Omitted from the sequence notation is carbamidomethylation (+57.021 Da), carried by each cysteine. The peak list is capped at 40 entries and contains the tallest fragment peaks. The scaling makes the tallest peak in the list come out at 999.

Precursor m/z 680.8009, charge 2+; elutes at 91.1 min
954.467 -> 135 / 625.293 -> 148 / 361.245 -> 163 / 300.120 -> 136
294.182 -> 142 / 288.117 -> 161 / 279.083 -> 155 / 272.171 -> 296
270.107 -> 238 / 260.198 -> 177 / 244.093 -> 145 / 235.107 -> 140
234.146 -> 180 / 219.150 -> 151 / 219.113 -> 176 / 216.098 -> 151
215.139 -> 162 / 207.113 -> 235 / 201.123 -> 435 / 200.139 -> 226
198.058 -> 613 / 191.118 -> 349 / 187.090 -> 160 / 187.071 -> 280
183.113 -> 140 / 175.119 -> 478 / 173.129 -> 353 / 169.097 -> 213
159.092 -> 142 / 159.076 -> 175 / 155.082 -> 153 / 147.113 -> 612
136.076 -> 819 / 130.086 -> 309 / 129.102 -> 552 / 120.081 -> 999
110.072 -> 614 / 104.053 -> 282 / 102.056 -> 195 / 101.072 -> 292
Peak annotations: Q immonium 101.072; E immonium 102.056; M immonium 104.053; y1-H2O 129.102; y1-NH3 130.086; Y immonium 136.076; y1 147.113; W immonium 159.092; y2 260.198; b2 279.083; y3 361.245; y7 954.467
Putative IDs:
#1 M[+15.9949]MQDEYWTLK: favoured, 75%
#2 MM[+15.9949]QDEYWTLK: outside chance, 25%
Same sequence; the site is what is uncertain.
Source protein: Lupus La protein (ssb-1, O01806)
Location: 183-192
Species: Caenorhabditis elegans
Precursor neutral mass: 1359.587 Da

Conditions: The study covers Caenorhabditis elegans and Homo sapiens. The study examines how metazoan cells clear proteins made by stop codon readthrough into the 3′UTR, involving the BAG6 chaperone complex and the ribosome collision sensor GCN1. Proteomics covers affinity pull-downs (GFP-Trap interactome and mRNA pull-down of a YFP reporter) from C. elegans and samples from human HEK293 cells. For digestion, trypsin was used. The measurements used Q Exactive HF as the mass spectrometer and HCD for fragmentation.